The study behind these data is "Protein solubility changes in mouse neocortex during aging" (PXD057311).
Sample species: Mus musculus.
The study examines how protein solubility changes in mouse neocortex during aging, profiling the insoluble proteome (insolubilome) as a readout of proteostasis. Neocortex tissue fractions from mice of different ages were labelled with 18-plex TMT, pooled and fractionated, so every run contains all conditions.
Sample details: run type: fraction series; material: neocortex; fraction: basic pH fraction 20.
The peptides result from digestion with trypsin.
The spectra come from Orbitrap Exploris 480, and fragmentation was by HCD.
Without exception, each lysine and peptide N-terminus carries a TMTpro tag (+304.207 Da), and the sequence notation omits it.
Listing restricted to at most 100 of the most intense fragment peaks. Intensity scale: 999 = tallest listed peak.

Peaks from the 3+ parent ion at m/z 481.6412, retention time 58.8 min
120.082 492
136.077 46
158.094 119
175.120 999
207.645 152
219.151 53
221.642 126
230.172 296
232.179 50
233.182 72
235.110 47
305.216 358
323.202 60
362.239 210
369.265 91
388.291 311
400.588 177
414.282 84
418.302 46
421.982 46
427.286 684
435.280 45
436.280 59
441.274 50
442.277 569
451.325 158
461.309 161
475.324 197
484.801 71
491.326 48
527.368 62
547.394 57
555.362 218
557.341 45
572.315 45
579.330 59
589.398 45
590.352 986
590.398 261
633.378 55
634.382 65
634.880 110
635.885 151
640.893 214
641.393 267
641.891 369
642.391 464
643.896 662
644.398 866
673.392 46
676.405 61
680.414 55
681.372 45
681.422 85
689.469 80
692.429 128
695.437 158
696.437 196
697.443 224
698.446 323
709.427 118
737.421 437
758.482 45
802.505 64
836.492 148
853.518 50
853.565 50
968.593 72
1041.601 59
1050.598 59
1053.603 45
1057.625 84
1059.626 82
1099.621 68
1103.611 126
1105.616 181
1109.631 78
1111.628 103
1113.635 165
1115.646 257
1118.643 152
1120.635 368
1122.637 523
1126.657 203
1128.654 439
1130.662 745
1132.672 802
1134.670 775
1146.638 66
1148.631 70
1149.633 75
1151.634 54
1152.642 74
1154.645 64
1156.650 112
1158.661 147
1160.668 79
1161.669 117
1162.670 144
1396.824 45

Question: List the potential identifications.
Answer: {"GIDFVKR": 0.98}

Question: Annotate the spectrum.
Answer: 175.120 y1; 853.565 y4; 427.286 y4^2+; 968.593 y5; 484.801 y5^2+; 362.239 b1; 475.324 b2; 590.352 b3; 737.421 b4; 836.492 b5; 158.094 y1-17; 590.398 y2-17; 689.469 y3-17; 709.427 a4; 120.082 imm(F); 305.216 intact tag